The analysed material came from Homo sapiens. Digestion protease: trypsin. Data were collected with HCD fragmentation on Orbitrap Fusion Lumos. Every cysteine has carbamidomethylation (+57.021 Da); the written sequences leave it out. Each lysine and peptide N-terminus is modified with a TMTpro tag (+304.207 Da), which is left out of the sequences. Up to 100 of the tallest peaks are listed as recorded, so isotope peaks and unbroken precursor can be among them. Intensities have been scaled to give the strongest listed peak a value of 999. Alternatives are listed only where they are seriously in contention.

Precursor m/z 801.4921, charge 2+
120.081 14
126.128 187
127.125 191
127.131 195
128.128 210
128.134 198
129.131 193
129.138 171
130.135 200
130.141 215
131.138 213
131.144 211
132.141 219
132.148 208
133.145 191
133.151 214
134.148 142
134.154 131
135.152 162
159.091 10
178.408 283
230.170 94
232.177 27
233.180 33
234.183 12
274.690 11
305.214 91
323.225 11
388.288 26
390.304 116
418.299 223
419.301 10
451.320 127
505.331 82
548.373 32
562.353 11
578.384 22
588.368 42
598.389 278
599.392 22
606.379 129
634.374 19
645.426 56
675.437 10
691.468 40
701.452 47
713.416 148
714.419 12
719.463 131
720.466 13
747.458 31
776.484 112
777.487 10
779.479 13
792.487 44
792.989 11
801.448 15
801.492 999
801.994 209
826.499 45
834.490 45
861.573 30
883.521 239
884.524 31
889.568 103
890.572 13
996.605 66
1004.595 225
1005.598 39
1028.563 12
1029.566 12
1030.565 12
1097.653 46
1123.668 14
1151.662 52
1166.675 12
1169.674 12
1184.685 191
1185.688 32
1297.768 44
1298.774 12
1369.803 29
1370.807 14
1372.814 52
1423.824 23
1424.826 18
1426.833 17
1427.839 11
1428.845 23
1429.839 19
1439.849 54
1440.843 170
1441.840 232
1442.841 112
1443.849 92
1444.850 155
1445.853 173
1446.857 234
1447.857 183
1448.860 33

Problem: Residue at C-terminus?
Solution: K (lysine).

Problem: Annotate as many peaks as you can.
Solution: 120.081 -> imm F, 126.128 -> tag reporter, 127.125 -> tag reporter, 127.131 -> tag reporter, 128.128 -> tag reporter, 128.134 -> tag reporter, 129.131 -> tag reporter, 129.138 -> tag reporter, 130.135 -> tag reporter, 130.141 -> tag reporter, 131.138 -> tag reporter, 131.144 -> tag reporter, 132.141 -> tag reporter, 132.148 -> tag reporter, 133.145 -> tag reporter, 133.151 -> tag reporter, 134.148 -> tag reporter, 134.154 -> tag reporter, 135.152 -> tag reporter, 305.214 -> cleaved tag, 390.304 -> a1, 418.299 -> b1, 419.301 -> b1 13C, 451.320 -> y1, 505.331 -> b2, 578.384 -> a3, 588.368 -> b3-H2O, 598.389 -> y2, 599.392 -> y2 13C, 606.379 -> b3, 691.468 -> a4, 701.452 -> b4-H2O, 713.416 -> y3, 714.419 -> y3 13C, 719.463 -> b4, 720.466 -> b4 13C, 776.484 -> b5, 777.487 -> b5 13C, 792.487 -> precursor-H2O 2+, 792.989 -> precursor-H2O 2+ 13C, 801.492 -> precursor 2+, 801.994 -> precursor 2+ 13C, 826.499 -> y4, 861.573 -> a6, 883.521 -> y5, 884.524 -> y5 13C, 889.568 -> b6, 890.572 -> b6 13C, 996.605 -> y6, 1004.595 -> b7, 1005.598 -> b7 13C, 1097.653 -> y7, 1123.668 -> a8, 1151.662 -> b8, 1166.675 -> y8-H2O, 1184.685 -> y8, 1185.688 -> y8 13C

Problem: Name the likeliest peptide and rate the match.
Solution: ISTIGIDFK
Match confidence: 99%
Other contenders: -

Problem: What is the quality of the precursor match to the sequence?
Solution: Using the theoretical m/z of 801.4915, one obtains an error of +0.7 ppm.

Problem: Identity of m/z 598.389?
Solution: The ion observed at m/z 598.389 is y2. It represents the last 2 residues (FK), charge 1+.